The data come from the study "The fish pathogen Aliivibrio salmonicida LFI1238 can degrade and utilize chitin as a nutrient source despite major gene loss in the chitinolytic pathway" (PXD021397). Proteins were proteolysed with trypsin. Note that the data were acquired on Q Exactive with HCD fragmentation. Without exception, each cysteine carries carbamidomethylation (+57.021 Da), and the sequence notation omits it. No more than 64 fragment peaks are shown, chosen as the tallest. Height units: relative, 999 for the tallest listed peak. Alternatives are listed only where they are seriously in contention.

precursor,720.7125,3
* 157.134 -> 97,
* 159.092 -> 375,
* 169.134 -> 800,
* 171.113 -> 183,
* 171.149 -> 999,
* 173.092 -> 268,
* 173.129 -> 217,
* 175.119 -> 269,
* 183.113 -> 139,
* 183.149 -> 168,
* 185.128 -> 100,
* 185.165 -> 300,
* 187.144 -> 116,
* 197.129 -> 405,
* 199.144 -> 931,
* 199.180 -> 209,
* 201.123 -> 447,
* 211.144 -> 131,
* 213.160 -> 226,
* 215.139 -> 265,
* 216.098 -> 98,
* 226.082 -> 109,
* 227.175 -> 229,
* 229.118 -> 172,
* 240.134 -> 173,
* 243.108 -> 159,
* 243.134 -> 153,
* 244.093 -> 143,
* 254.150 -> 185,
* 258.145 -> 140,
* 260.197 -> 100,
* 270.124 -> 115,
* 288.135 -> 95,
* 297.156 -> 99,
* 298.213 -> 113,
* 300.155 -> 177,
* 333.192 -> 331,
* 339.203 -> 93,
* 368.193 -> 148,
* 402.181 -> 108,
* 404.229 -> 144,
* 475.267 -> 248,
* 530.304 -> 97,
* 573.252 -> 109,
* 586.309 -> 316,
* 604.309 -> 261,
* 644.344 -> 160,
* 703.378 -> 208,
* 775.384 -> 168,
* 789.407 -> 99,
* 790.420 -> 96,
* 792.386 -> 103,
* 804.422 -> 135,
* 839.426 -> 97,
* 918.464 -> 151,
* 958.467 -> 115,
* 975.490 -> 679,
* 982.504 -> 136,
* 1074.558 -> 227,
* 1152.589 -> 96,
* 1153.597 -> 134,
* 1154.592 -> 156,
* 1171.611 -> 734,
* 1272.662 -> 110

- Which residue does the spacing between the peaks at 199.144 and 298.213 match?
  Peak-to-peak difference 99.069; matches valine (V), residue mass 99.068.

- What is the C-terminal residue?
  K, that is, lysine.

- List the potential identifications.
  VVVTGMGMLTPVGNTVEAAWK
Confidence in the match: very strong, 99%
Also possible: none

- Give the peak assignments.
  y2 at 333.192, y3 at 404.229, y4 at 475.267, y5 at 604.309, y6 at 703.378, y7 at 804.422, y8 at 918.464, y9 at 975.490, y10 at 1074.558, y11 at 1171.611, y11^2+ at 586.309, y12 at 1272.662, b2 at 199.144, b3 at 298.213, b7 at 644.344, b8 at 775.384, y9-NH3 at 958.467, y11-H2O at 1153.597, y11-NH3 at 1154.592, a2 at 171.149, PV-CO internal at 169.134, VT-CO internal at 173.129, VT-H2O internal at 183.113, LT-CO internal at 187.144, PV internal at 197.129, VT internal at 201.123, LT internal at 215.139, NT internal at 216.098, VE internal at 229.118, VTG-H2O internal at 240.134, PVG internal at 254.150, VTG internal at 258.145, VEA internal at 300.155, PVGN internal at 368.193, immonium W at 159.092

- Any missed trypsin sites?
  No missed sites.

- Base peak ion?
  It is a2 at m/z 171.149: the first 2 residues (VV), charge 1+, minus CO.

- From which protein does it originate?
  3-oxoacyl-[acyl-carrier-protein] synthase 2 (fabF, B6EJ01), residues 6 to 26.